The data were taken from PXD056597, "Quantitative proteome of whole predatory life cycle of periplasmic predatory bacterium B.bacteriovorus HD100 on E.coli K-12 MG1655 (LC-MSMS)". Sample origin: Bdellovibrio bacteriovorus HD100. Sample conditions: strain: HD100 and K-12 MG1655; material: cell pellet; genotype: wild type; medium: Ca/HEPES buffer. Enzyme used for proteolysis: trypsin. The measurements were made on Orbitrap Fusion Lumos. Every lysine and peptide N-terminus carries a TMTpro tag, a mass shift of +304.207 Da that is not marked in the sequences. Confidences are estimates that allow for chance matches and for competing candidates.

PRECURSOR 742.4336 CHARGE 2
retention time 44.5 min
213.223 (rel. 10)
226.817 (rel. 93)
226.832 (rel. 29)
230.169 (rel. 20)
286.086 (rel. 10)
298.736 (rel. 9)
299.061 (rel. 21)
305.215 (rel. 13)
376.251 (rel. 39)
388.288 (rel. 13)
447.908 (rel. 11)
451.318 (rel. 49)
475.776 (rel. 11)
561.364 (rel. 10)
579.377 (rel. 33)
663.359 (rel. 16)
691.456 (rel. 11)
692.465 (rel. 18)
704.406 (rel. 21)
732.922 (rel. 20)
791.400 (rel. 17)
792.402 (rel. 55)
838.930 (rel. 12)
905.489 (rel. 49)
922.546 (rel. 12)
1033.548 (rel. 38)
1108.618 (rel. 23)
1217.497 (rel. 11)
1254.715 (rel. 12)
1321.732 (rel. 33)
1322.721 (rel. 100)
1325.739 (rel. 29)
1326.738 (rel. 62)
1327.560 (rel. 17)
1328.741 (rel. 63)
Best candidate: AGETEIQK [0.99]
Modified residues: only the fixed ones | Elemental formula: C52[13C]14H112N12[15N]4O21 | Theoretical neutral mass: 1482.8539 Da | Precursor mass error: -0.8 ppm | Share of listed intensity explained: 36% | Backbone bonds with an ion: 6 of 7 | From protein: Uncharacterized protein (Bd0274, Q6MR27) | Location: 66-73 | Organism: Bdellovibrio bacteriovorus | Precursor neutral mass: 1482.853 Da
Labelled peaks: whole tag at 305.215; b1 at 376.251; y1 at 451.318; y2-H2O at 561.364; y2 at 579.377; b4 at 663.359; y3 at 692.465; b5 at 792.402; b6 at 905.489; y5 at 922.546; b7 at 1033.548; y7 at 1108.618